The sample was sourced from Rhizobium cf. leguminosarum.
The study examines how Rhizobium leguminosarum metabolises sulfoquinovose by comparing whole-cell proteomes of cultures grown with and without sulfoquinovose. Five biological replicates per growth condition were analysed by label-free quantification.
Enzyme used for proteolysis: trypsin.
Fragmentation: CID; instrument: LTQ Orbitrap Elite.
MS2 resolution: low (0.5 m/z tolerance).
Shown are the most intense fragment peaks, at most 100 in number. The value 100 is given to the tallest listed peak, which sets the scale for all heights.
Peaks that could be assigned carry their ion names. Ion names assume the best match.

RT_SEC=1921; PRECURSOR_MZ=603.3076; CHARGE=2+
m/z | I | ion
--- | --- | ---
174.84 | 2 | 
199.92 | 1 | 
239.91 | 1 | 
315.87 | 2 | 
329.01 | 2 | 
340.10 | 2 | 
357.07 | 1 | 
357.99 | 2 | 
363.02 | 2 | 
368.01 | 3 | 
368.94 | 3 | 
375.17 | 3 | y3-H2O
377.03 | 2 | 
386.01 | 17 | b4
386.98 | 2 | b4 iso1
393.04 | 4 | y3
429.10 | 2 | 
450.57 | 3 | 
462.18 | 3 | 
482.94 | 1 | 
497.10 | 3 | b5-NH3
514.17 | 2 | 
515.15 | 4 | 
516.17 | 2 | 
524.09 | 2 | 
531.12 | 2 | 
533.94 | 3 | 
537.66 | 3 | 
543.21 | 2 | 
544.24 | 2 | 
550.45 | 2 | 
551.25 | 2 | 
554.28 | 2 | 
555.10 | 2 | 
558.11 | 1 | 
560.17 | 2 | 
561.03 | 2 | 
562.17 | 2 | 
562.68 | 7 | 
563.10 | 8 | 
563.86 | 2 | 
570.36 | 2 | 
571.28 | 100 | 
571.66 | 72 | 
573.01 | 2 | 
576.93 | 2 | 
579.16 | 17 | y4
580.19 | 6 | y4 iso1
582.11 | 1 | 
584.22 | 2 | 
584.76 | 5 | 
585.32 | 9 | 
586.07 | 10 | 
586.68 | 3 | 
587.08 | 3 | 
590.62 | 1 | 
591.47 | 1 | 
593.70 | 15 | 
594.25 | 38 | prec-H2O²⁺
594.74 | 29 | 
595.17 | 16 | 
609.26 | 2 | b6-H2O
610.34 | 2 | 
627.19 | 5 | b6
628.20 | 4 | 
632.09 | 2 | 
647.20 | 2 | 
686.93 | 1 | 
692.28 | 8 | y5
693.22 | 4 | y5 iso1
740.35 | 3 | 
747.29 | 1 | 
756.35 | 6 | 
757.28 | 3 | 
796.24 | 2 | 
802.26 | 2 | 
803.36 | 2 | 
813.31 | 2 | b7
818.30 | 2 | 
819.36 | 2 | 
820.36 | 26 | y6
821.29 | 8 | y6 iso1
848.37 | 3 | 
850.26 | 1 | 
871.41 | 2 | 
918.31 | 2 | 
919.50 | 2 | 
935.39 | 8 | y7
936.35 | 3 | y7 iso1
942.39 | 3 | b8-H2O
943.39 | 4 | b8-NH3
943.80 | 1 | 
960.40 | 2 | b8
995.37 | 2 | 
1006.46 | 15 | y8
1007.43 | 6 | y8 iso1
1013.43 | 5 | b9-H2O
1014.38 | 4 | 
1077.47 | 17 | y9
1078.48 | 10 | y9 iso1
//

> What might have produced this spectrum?
1. KAADQIWM[+15.9949]AR (almost certain, 99%)

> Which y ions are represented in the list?
y3, y4, y5, y6, y7, y8 and y9.

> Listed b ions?
b4, b6, b7 and b8.